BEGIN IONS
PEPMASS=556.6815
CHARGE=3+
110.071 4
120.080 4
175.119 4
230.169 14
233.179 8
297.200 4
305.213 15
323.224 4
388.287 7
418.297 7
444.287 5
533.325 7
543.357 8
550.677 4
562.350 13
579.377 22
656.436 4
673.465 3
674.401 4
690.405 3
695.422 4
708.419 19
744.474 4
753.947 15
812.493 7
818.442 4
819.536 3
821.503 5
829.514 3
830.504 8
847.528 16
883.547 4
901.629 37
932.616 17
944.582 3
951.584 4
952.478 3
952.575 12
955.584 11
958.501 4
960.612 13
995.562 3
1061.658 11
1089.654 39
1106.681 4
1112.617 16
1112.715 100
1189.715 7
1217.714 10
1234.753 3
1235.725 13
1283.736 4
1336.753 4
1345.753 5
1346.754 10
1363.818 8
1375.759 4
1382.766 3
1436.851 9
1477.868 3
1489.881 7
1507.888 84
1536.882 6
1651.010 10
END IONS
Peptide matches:
#1 (+304.21)-RVLSSIEQK(+304.21) | weak
#2 (+304.21)-RVISSIEQK(+304.21) | weak
Interpreted peaks (best match): 579.377 -> y2 | 708.419 -> y3 | 821.503 -> y4 | 995.562 -> y6 | 673.465 -> b3 | 847.528 -> b5 | 960.612 -> b6 | 1089.654 -> b7 | 1217.714 -> b8 | 562.350 -> y2-NH3 | 690.405 -> y3-H2O | 1189.715 -> y8-H2O | 543.357 -> b2-NH3 | 656.436 -> b3-NH3 | 829.514 -> b5-H2O | 830.504 -> b5-NH3 | 819.536 -> a5 | 932.616 -> a6 | 1061.658 -> a7 | 550.677 -> prec-H2O 3+ | 305.213 -> intact tag

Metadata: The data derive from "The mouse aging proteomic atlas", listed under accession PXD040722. The analysed material came from Mus musculus. Conditions of this sample: strain: C57BL/6J; genotype: wild type; mixed in run: ages 6, 15, 24 and 30 months. Protein digestion was performed with trypsin. The peptides were measured on Orbitrap Fusion Lumos.